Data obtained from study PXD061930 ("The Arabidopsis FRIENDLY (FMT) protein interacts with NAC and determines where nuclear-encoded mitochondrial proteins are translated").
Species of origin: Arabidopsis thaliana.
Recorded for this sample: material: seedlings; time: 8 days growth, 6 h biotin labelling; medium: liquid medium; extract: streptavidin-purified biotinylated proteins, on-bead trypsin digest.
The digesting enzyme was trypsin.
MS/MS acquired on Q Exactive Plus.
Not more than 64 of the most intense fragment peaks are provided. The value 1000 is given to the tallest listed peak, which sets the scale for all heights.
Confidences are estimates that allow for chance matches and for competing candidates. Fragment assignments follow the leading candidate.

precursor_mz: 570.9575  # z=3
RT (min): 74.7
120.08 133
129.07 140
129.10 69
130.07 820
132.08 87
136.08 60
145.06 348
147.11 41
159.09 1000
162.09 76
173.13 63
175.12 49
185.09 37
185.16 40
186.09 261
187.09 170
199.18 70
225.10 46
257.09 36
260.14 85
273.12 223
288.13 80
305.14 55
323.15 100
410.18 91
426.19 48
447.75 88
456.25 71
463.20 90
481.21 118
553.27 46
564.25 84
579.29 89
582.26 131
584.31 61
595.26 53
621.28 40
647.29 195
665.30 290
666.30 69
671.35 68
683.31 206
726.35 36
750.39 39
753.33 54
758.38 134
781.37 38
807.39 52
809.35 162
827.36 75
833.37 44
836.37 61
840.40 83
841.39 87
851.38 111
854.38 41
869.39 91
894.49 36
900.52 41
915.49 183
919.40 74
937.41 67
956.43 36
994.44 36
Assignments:
y1+ +R: 175.12
y4+ +PPS: 456.25
y6+ +GA: 584.31
y7+ +S: 671.35
y8+ +S: 758.38
b6+: 579.29
b7+ +F: 726.35
b8+ +N: 840.40
y15-NH3++: 750.39
Imm-F: 120.08
b8+ M+1: 841.39
Proposed sequence: HGTSPVFNISSGAPPSR
Match confidence: 0.90
Calculated monoisotopic mass: 1709.8485 Da
Mass error: +1.2 ppm
Bonds covered: 8 of 16
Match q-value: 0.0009
Observed mass: 1709.851 Da
Order not fixed by the main ion series: H1-V6, G12-A13, P14-S16